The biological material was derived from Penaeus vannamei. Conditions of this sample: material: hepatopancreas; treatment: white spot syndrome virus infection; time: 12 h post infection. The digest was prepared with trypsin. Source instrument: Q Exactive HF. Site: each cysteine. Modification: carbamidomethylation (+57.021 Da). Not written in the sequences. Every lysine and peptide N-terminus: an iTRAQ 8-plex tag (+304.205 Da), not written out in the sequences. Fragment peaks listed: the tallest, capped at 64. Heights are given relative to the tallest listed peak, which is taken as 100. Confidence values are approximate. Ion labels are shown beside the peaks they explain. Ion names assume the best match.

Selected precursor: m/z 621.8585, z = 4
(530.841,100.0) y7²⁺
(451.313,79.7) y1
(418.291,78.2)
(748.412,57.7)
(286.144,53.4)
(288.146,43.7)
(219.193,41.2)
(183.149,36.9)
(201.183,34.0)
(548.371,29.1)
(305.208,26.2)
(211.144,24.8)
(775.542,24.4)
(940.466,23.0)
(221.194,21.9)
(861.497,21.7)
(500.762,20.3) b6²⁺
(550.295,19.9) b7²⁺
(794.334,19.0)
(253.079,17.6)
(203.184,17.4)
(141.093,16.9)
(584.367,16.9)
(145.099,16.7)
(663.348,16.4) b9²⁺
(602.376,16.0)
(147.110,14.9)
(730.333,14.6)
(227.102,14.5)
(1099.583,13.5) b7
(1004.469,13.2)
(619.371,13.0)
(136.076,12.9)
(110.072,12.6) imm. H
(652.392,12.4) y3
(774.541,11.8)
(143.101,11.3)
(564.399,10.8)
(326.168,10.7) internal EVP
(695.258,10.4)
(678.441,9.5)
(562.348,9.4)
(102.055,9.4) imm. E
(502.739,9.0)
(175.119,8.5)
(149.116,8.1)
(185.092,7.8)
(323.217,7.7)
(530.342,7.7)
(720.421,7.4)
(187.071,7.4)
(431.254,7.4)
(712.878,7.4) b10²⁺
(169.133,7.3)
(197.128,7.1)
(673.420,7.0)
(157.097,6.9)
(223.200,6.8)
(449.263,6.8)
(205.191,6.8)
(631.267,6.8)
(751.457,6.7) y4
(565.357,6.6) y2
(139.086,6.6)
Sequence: GHMIQEVPEVPLVVSNK
Posterior probability: 0.99
Alternative assignments: none
Molecular formula: C97[13C]14H186N28[15N]2O31S
Calculated monoisotopic mass: 2483.4031 Da
Explained intensity: 26%
Bond coverage: 8 of 16
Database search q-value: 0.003
Protein: Large ribosomal subunit protein uL4 C-terminal domain-containing protein (C7M84_023806, A0A3R7SZH4)
Measured neutral mass: 2483.405 Da
Residues whose order the peaks leave open: G1-E6, P8-E9, P11-V13
Likely also present: GSLGELPIVEDEM[Oxidation]R, 3+, precursor 622.33. Ions: 175.119: y1, 449.263: b2, 562.348: b3, 619.371: b4, 748.412: b5, 794.334: y6, 861.497: b6, 1004.469: y8